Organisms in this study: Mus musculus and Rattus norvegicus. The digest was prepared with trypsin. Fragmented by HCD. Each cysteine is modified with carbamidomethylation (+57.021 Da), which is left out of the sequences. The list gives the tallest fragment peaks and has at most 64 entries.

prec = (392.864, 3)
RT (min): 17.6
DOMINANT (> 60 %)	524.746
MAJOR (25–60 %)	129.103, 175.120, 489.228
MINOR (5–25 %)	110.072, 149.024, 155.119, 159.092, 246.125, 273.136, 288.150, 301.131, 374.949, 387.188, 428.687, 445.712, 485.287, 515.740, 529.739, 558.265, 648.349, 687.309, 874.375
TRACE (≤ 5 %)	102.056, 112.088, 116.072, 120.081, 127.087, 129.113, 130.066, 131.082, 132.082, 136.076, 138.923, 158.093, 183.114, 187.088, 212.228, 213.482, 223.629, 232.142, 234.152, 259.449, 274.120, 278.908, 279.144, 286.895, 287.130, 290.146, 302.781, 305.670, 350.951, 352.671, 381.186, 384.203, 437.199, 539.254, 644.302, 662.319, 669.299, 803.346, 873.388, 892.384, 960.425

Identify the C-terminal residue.
Arginine (R).

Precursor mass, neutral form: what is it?
The expression (m/z − 1.00728) × 3 evaluates to 1175.570 Da.

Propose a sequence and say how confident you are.
1. KASWEERDR, near certain, 99%

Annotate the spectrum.
175.12 (y1 +R), 290.15 (y2 +D), 223.63 (y3 2+ +R), 288.15 (y4 2+ +E), 352.67 (y5 2+ +E), 445.71 (y6 2+ +W), 489.23 (y7 2+ +S), 524.75 (y8 2+ +A), 158.09 (y1-NH3), 558.27 (y4-NH3), 279.14 (y4-H2O 2+), 687.31 (y5-NH3), 873.39 (y6-NH3), 437.20 (y6-NH3 2+), 960.43 (y7-NH3), 515.74 (y8-H2O 2+), 183.11 (b2-NH3), 387.19 (p-NH3 3+), 246.13 (internal-SW-CO), 274.12 (internal-SW), 102.06 (immonium E), 112.09 (immonium R-NH3), 129.11 (immonium R), 159.09 (immonium W)

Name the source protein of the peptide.
Small ribosomal subunit protein mS22 (Mrps22, Q9CXW2, Mus musculus), residues 182 to 190; the same sequence is also encoded elsewhere (other genes: 1).

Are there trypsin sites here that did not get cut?
The count is 2, after K1 and R7.

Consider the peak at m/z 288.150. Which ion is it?
The annotation at m/z 288.150 is y4 2+, which stands for the last 4 residues (ERDR), charge 2+.

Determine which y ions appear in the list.
y1, y2, y3, y4, y5, y6, y7 and y8.